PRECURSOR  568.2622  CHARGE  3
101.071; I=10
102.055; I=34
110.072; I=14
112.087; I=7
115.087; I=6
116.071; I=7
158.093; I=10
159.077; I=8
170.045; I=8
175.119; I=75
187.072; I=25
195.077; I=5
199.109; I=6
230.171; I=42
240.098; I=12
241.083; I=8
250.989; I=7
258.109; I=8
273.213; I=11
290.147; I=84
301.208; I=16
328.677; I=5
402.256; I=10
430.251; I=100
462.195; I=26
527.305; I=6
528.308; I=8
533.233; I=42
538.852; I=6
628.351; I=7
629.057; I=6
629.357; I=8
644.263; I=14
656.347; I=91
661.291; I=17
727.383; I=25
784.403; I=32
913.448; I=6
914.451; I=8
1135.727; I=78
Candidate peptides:
  [+229.1629]-AEPEAGEEQAGDDR | 99%
Modifications: a TMT 6/10/11-plex tag on the N-terminus
Monoisotopic mass: 1701.7645 Da
Mass error: +0.2 ppm
Share of listed intensity explained: 80%
Bonds covered: 12 of 13
Source protein: Ribosomal RNA processing protein 1 homolog A (RRP1, P56182)
Residues: 276-289
Species: Homo sapiens
Observed mass: 1701.765 Da
Order not shown by the fragments: G11-D12
Fragment annotation:
101.07 → imm(Q)
102.06 → imm(E)
112.09 → imm(R-NH3)
158.09 → y1-NH3
159.08 → int. GE-CO
175.12 → y1
187.07 → int. GE
230.17 → whole tag
240.10 → int. EQ-H2O
258.11 → int. EQ
273.21 → a1
290.15 → y2
301.21 → b1
402.26 → a2
430.25 → b2
462.20 → y4
527.31 → b3
533.23 → y5
628.35 → a4
644.26 → y6-NH3
656.35 → b4
661.29 → y6
727.38 → b5
784.40 → b6
913.45 → b7

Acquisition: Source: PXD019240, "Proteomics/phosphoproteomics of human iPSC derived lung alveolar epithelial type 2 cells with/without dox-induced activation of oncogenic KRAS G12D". Material from Homo sapiens was analysed. Sample details: strain: iPSC line with NKX2-1 GFP and SFTPC tdTomato reporters; material: iPSC-derived alveolar epithelial type 2 cells; genotype: doxycycline-inducible KRAS G12D in AAVS1; extract: whole proteome; tmt mix: doxycycline vs vehicle. The protease used was trypsin. MS/MS acquired on Q Exactive HF-X. These are deconvoluted peaks, so an ion of higher charge, the precursor included, can appear at its 1+ m/z.